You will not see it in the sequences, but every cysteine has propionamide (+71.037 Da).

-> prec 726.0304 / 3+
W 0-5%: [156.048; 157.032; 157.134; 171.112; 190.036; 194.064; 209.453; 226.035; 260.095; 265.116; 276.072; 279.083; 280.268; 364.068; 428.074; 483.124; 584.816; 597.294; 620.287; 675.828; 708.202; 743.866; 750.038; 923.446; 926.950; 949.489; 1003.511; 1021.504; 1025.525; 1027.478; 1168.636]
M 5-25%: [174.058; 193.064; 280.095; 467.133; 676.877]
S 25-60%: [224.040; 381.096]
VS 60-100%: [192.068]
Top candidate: VERPDSQTNKPPHPSLLSC (prob. 0.90)
Modifications: only the fixed ones | Precursor mass error: -2.2 ppm | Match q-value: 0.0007 | Species: Mus musculus | Precursor neutral mass: 2175.069 Da
Peak identities:
m/z 280.095: y2
m/z 193.064: y1
m/z 743.866: b13^2
m/z 1021.504: y9
m/z 1027.478: b9
m/z 1003.511: y9-18
m/z 597.294: b5

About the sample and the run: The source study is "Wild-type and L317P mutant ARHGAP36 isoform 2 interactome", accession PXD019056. Biological source: Mus musculus. Sample conditions: strain: NIH-3T3; material: fibroblast cells; treatment: retroviral transduction of ARHGAP36-LAP; time: 24 hours after transduction; medium: DMEM with 10% calf serum; extract: LAP tandem affinity purification (anti-GFP and S-protein beads), on-bead digest. The peptides come from proteins digested with trypsin.